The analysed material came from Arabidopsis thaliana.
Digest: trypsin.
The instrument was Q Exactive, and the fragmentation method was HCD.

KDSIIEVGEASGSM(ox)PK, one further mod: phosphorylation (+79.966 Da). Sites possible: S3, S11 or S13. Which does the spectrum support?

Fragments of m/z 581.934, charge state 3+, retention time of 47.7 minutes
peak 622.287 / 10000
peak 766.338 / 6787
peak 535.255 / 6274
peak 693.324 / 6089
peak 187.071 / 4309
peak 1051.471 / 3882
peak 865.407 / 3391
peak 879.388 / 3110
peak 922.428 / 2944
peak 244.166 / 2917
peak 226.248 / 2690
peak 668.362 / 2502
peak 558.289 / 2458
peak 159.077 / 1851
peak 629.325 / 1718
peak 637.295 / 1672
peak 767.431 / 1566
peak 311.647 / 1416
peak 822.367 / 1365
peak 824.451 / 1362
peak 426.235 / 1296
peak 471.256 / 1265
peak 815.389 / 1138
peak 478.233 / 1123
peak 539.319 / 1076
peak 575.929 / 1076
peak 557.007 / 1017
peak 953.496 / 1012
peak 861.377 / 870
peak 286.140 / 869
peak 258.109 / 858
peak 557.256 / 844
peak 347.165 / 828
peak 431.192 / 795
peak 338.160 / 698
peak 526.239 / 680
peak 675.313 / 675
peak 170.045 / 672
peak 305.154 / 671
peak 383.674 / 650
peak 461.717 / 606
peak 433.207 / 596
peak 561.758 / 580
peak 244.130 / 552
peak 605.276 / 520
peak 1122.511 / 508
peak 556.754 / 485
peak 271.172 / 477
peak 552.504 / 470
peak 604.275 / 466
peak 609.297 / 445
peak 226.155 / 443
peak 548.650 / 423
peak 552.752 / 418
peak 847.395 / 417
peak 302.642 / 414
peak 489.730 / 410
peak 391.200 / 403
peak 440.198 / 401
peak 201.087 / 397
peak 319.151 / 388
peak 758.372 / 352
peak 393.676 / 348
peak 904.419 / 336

The peptide is KDS(ph)IIEVGEASGSM(ox)PK; the site is S3. Take y6 at 622.287, y7 at 693.324 and b6 at 766.338: this evidence fits S3 and not S11. Ion evidence (y5 at 535.255, y6 at 622.287 and b6 at 766.338) fits S3, not S13.

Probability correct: 99%
Marked peaks: 244.166 -> y2 +PK, 391.200 -> y3 +M(ox), 478.233 -> y4 +S, 535.255 -> y5 +G, 622.287 -> y6 +S, 311.647 -> y6^2, 693.324 -> y7 +A, 347.165 -> y7^2, 822.367 -> y8 +E, 879.388 -> y9 +G, 440.198 -> y9^2, 489.730 -> y10^2 +V, 244.130 -> b2 +KD, 637.295 -> b5 +S(ph)II, 319.151 -> b5^2, 766.338 -> b6 +E, 383.674 -> b6^2, 865.407 -> b7 +V, 433.207 -> b7^2, 922.428 -> b8 +G, 461.717 -> b8^2, 1051.471 -> b9 +E, 526.239 -> b9^2, 1122.511 -> b10 +A, 561.758 -> b10^2, 605.276 -> b11^2 +S, 226.155 -> y2-H2O, 471.256 -> y5-CH4SO, 558.289 -> y6-CH4SO, 604.275 -> y6-H2O, 302.642 -> y6-H2O^2, 629.325 -> y7-CH4SO, 675.313 -> y7-H2O, 338.160 -> y7-H2O^2, 758.372 -> y8-CH4SO, 815.389 -> y9-CH4SO, 861.377 -> y9-H2O, 431.192 -> y9-H2O^2, 426.235 -> b4-H3PO4, 539.319 -> b5-H3PO4, 668.362 -> b6-H3PO4, 767.431 -> b7-H3PO4, 847.395 -> b7-H2O, 824.451 -> b8-H3PO4, 904.419 -> b8-H2O, 953.496 -> b9-H3PO4, 552.752 -> b10-H2O^2, 609.297 -> a5, 575.929 -> p-H2O^3, 159.077 -> AS internal, 187.071 -> GE internal, 201.087 -> EA internal, 258.109 -> GEA internal, 286.140 -> EVG internal